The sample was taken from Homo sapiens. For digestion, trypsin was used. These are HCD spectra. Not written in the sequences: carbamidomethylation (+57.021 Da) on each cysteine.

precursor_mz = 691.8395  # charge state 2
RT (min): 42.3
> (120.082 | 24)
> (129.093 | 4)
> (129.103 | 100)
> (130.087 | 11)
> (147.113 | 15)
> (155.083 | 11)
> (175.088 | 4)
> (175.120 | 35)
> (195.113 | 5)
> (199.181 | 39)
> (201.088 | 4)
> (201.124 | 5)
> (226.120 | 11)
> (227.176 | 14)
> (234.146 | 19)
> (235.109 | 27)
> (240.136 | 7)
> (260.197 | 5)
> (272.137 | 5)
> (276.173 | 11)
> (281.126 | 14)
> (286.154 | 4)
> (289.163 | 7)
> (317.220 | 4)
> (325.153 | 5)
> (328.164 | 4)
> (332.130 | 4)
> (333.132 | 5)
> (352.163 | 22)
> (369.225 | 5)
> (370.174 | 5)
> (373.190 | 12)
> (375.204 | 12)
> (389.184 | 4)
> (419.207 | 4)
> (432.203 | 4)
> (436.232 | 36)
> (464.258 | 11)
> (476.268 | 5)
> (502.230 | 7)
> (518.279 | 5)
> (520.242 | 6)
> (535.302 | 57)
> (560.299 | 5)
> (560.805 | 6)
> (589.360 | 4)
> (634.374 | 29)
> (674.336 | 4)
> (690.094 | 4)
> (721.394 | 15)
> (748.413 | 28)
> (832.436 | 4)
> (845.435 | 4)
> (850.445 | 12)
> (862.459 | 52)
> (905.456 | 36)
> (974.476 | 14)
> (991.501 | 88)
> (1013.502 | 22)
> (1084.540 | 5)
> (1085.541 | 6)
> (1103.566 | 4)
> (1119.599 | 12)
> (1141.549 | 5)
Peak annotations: 175.120 = y1+ +R; 289.163 = y2+ +N; 436.232 = y3+ +F; 535.302 = y4+ +V; 634.374 = y5+ +V; 748.413 = y6+ +N; 862.459 = y7+ +N; 991.501 = y8+ +E; 1119.599 = y9+ +K; 560.299 = y9++; 520.242 = b4+; 272.137 = y2-NH3+; 419.207 = y3-NH3+; 518.279 = y4-NH3+; 845.435 = y7-NH3+; 974.476 = y8-NH3+; 373.190 = b3-H2O+; 502.230 = b4-H2O+; 235.109 = a2+; 276.173 = int(FK); 328.164 = int(NNV); 120.082 = F immonium; 560.805 = y9++ iso1
Best candidate: DFKENNVVFNR selected as M+1
Match confidence: 0.90
PTMs: none
Elemental formula: C61H92N18O19
Calculated mass: 1380.6786 Da
Share of listed intensity explained: 50%
Precursor neutral mass: 1381.664 Da (M+1 peak)
Order not shown by the fragments: D1-F2